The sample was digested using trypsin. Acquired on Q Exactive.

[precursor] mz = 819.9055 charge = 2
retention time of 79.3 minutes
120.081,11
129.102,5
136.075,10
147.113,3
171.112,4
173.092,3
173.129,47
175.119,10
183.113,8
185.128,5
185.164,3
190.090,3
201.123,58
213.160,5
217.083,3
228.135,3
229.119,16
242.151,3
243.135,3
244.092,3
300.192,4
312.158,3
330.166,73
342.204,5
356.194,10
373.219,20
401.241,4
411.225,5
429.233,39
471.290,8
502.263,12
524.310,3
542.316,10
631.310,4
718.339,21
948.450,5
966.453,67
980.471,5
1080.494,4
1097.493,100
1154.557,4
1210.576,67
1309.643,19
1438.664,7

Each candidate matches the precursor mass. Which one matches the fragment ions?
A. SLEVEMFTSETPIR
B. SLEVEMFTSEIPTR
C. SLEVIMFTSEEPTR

C fits best. Counting the matched b and y ions gives 7 for A, 8 for B and 13 for C.

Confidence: near certain
Explained peaks:
imm F 120.081
a2 173.129
y1 175.119
b2-H2O 183.113
int(VI-CO) 185.164
b2 201.123
int(VI) 213.160
int(SE) 217.083
int(EV) 229.119
int(LE) 243.135
b3-H2O 312.158
b3 330.166
int(LEV) 342.204
y3-NH3 356.194
y3 373.219
a4 401.241
b4-H2O 411.225
b4 429.233
y4 502.263
b5-H2O 524.310
b5 542.316
y5 631.310
y6 718.339
y8-H2O 948.450
y8 966.453
y9 1097.493
y10 1210.576
y11 1309.643